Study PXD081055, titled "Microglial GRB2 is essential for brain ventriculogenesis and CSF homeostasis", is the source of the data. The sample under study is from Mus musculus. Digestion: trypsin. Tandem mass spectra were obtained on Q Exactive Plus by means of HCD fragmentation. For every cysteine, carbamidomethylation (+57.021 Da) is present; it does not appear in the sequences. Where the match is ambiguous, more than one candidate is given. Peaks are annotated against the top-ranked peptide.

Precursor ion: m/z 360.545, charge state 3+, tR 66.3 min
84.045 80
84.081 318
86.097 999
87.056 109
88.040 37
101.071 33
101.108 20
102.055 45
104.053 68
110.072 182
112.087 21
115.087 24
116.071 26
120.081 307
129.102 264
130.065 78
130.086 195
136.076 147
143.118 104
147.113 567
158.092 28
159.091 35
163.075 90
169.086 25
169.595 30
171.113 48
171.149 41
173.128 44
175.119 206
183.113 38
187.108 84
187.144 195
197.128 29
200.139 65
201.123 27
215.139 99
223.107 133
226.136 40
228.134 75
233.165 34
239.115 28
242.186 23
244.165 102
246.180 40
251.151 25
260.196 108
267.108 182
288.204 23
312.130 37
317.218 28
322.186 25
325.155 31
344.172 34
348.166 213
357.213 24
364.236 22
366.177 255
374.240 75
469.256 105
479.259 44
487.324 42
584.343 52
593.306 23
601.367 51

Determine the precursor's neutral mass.
It comes to 1078.613 Da, via (m/z − 1.00728) × 3.

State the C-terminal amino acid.
K = lysine.

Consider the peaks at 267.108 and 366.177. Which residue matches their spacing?
The distance between the peaks is 99.069, which fits the residue mass of valine (V), 99.068.

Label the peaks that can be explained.
147.11 y1 +K; 260.20 y2 +L; 374.24 y3 +N; 487.32 y4 +I; 244.17 y4^2; 601.37 y5 +N; 267.11 b2 +HE; 366.18 b3 +V; 479.26 b4 +I; 593.31 b5 +N; 129.10 y1-H2O; 130.09 y1-NH3; 242.19 y2-H2O; 357.21 y3-NH3; 584.34 y5-NH3; 348.17 b3-H2O; 239.12 a2; 200.14 internal IN-CO; 228.13 internal IN; 84.05 immonium E-H2O; 84.08 immonium K-NH3; 86.10 immonium L/I; 87.06 immonium N; 101.11 immonium K; 102.06 immonium E; 110.07 immonium H

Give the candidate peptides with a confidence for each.
HEVININLK (99%)

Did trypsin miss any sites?
No missed cleavages.

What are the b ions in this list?
b2, b3, b4 and b5.